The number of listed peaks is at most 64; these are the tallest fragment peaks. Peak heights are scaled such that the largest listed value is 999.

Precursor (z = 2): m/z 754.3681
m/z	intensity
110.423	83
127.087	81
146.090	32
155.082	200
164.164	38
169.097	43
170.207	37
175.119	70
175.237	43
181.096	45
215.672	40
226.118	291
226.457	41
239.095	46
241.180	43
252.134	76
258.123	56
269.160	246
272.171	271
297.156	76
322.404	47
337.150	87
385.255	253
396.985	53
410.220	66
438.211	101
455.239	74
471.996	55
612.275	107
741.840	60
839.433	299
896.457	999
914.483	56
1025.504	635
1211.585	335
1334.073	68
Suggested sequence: GPAAWEGPNQDLPR, 99%
Formula: C66H98N20O21; Precursor error: +0.1 ppm; Share of listed intensity explained: 77%; Taxon: Homo sapiens; Measured neutral mass: 1506.722 Da; Order taken from the database: G1-P2, P8-D11
Peak identities: 127.09 -> a2, 155.08 -> b2, 169.10 -> int(PA), 175.12 -> y1, 226.12 -> b3, 258.12 -> int(AW), 269.16 -> a4, 272.17 -> y2, 297.16 -> b4, 385.26 -> y3, 612.28 -> b6, 839.43 -> y7, 896.46 -> y8, 1025.50 -> y9, 1211.59 -> y10

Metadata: The sample material stems from Homo sapiens. Fragment ions were generated by HCD.